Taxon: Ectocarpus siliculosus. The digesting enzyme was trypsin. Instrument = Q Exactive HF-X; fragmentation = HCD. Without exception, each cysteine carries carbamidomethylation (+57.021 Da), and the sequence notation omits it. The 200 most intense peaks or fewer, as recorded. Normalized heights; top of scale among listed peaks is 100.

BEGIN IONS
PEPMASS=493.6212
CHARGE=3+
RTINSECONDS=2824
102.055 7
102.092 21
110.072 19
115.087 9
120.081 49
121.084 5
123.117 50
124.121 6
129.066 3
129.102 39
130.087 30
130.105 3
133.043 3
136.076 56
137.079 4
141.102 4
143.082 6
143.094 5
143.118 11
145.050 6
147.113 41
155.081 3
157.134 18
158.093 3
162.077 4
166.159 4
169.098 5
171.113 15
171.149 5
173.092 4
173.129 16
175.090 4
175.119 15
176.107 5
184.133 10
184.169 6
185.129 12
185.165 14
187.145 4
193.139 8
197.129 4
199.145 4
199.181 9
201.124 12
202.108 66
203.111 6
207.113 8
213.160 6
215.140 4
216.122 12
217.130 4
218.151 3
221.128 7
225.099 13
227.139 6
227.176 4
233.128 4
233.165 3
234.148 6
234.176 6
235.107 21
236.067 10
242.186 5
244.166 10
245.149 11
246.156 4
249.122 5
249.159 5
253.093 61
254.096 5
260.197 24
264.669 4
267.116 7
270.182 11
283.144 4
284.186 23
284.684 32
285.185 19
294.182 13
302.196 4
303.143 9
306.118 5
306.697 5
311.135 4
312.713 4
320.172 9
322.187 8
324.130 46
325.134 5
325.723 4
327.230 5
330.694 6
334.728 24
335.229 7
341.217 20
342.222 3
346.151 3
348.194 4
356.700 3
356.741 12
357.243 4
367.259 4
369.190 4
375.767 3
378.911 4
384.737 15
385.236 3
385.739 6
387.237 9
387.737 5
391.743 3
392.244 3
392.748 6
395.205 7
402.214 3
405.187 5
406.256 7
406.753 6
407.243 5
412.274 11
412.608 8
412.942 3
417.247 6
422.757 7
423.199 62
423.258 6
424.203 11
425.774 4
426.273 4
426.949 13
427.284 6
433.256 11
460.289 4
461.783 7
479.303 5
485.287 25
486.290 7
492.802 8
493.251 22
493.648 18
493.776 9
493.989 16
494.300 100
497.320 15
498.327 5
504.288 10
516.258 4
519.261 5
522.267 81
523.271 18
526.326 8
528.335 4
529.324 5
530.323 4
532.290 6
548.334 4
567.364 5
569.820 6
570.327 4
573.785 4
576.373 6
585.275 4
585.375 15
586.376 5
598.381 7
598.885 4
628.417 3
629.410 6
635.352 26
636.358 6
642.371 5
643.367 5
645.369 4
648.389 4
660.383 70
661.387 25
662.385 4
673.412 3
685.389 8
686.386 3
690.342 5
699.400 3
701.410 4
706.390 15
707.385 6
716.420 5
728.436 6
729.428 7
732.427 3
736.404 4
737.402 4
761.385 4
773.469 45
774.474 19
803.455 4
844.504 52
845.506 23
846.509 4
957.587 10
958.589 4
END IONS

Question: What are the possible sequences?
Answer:
#1 DHAVVIALYRPPK (almost certain, 99%)

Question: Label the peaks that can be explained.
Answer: b5+ at 522.267; y5+ at 660.383; b4+ at 423.199; b2+ at 253.093; Imm-Y at 136.076; y7+ at 844.504; b3+ at 324.130; y6+ at 773.469; y1+ at 147.113; y1-H2O+ at 129.102; y1-NH3+ at 130.087; b6+ at 635.352; y5+ isotope at 661.387; y7+ isotope at 845.506; y3+ at 341.217; Imm-H at 110.072; y6+ isotope at 774.474; internal IA-CO at 157.134; b5+ isotope at 523.271; y4+ at 497.320; b7+ at 706.390; y3++ at 171.113; internal VI-CO at 185.165; a2+ at 225.099; internal IA at 185.129; b4+ isotope at 424.203; internal AVV at 270.182; internal LYR at 433.256; y2+ at 244.166; y8+ at 957.587; y6++ at 387.237; internal YR at 320.172; a4+ at 395.205; y7++ at 422.757; b6+ isotope at 636.358; internal VI at 213.160; y7++ isotope at 423.258; y2-NH3+ at 227.139; y5++ at 330.694; b10++ at 569.820; b4-H2O+ at 405.187; b3+ isotope at 325.134; b3-H2O+ at 306.118; y8++ at 479.303; internal VV-CO at 171.149; y4+ isotope at 498.327; b2+ isotope at 254.096; y6++ isotope at 387.737; internal HAVV at 407.243; internal ALY at 348.194; b10++ isotope at 570.327; internal VV at 199.145; Imm-Y isotope at 137.079; y7+ 2nd isotope at 846.509; y5+ 2nd isotope at 662.385; y8+ isotope at 958.589; y1-H2O+ isotope at 130.105; y3+ isotope at 342.222

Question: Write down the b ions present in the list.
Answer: b2, b3, b4, b5, b6, b7 and b10.

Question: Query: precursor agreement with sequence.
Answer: The error is +0.8 ppm, given a calculated m/z of 493.6208.

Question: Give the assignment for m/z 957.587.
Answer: m/z 957.587 is due to y8+, that is, the last 8 residues (IALYRPPK), charge 1+.